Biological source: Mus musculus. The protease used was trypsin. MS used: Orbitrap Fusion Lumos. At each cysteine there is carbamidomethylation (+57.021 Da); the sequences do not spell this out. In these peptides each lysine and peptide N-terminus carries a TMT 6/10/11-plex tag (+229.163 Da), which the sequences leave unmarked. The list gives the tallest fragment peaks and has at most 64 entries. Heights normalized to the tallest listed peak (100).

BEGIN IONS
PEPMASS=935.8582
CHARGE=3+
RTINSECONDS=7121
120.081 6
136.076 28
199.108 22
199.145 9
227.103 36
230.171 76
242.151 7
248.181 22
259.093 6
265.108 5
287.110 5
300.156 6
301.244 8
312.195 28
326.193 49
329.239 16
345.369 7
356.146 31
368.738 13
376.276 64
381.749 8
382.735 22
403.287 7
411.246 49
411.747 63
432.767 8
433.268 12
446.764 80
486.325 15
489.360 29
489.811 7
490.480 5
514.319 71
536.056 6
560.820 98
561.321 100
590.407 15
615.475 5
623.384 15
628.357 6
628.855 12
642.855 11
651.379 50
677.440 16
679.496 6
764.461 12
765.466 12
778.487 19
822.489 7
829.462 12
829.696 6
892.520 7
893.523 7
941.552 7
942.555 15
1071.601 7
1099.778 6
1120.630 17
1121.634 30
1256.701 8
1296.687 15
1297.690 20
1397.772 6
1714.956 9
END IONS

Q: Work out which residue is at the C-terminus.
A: Lysine, K.

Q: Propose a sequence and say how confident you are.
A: VGQHLGALDYLLPEEYTSTLK (0.99)

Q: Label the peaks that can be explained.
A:
* 561.321 = b9++ isotope
* 560.820 = b9++
* 446.764 = b7++
* 230.171 = tag ion
* 514.319 = b3
* 376.276 = y1
* 651.379 = b4
* 326.193 = b4++
* 411.246 = b6++
* 227.103 = int(PE)
* 356.146 = int(PEE)
* 489.360 = y2
* 136.076 = Y immonium
* 199.108 = int(PE-CO)
* 382.735 = b5++
* 1297.690 = y9 isotope
* 778.487 = y5
* 1120.630 = b9
* 329.239 = b1
* 677.440 = y4
* 590.407 = y3
* 623.384 = a4
* 1296.687 = y9
* 486.325 = a3
* 764.461 = b5
* 301.244 = a1
* 893.523 = b7 isotope
* 892.520 = b7
* 242.151 = int(LGA)
* 941.552 = y6
* 300.156 = int(ALD)
* 259.093 = int(EE)

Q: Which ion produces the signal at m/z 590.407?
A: m/z 590.407 = y3; the last 3 residues (TLK), charge 1+.

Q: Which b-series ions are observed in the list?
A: b1, b3, b4, b5, b6, b7 and b9.

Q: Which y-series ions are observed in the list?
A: y1, y2, y3, y4, y5, y6 and y9.

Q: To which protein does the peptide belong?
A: AarF domain-containing protein kinase 1 (Adck1, Q9D0L4), residues 96 to 116.